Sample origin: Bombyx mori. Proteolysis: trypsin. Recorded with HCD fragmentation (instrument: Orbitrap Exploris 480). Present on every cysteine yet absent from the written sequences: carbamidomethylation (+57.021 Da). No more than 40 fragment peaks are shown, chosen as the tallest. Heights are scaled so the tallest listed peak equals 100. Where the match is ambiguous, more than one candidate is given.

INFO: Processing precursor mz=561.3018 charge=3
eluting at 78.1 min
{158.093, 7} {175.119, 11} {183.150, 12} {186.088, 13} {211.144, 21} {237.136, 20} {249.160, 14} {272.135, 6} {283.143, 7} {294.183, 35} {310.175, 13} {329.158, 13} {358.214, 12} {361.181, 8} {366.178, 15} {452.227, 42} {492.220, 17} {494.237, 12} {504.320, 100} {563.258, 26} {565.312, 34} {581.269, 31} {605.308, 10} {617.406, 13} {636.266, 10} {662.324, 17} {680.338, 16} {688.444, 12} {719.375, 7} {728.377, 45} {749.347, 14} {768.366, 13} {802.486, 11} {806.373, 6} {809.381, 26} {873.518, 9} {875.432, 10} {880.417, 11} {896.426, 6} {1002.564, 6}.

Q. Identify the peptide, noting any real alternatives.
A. VHEQSVEANAIPLFK, 0.99

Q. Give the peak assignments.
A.
m/z 294.183: y2
m/z 504.320: y4
m/z 617.406: y5
m/z 688.444: y6
m/z 802.486: y7
m/z 873.518: y8
m/z 1002.564: y9
m/z 237.136: b2
m/z 366.178: b3
m/z 494.237: b4
m/z 581.269: b5
m/z 680.338: b6
m/z 809.381: b7
m/z 880.417: b8
m/z 563.258: b5-18
m/z 662.324: b6-18
m/z 158.093: internal AN-28
m/z 183.150: internal IP-28
m/z 186.088: internal AN
m/z 211.144: internal IP
m/z 358.214: internal PLF

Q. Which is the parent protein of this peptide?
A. Uncharacterized protein (A0A8R1WF36), residues 37 to 51.

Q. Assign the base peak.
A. Ion y4 is the peak at m/z 504.320: the last 4 residues (PLFK), charge 1+.